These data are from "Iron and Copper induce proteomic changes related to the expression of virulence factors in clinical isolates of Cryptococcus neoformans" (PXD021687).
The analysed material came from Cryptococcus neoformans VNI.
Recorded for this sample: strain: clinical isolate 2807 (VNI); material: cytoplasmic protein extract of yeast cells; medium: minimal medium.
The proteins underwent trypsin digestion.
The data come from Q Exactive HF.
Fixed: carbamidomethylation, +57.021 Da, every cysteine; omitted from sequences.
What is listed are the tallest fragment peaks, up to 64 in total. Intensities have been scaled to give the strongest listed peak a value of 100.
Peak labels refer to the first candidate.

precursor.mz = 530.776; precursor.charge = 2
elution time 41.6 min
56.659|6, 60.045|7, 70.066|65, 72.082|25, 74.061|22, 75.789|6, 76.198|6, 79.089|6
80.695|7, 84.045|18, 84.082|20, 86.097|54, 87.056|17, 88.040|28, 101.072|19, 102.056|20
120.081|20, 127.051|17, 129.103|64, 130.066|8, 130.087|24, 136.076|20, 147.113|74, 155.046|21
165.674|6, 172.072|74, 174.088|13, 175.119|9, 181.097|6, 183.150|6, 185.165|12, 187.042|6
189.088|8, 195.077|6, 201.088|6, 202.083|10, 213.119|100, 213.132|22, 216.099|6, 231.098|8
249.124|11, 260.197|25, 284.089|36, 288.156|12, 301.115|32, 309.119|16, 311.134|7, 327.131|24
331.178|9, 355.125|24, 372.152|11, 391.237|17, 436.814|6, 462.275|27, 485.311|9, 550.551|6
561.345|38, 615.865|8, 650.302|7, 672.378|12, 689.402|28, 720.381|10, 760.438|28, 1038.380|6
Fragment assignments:
y1	147.113
y2	260.197
y3	391.237
y4	462.275
y5	561.345
y6	689.402
y7	760.438
b2	172.072
b3	301.115
b4	372.152
y1-H2O	129.103
y1-NH3	130.087
y6-NH3	672.378
b2-NH3	155.046
b3-NH3	284.089
b4-NH3	355.125
internal-EA	201.088
imm(V)	72.082
imm(E-H2O)	84.045
imm(K-NH3)	84.082
imm(L/I)	86.097
imm(N)	87.056
imm(Q)	101.072
imm(E)	102.056
Peptide matches:
1) GNEAQVAMIK 99%
Mods: none; Chemical formula: C44H77N13O15S; Monoisotopic mass: 1059.5383 Da; Share of listed intensity explained: 56%; Bonds covered: 8 of 9; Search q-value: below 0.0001; Protein: Protein BMH2 (CNAG_05235, J9VS17); Protein positions: 74-83; Protein's organism: Cryptococcus neoformans; Order not fixed by the main ion series: G1-N2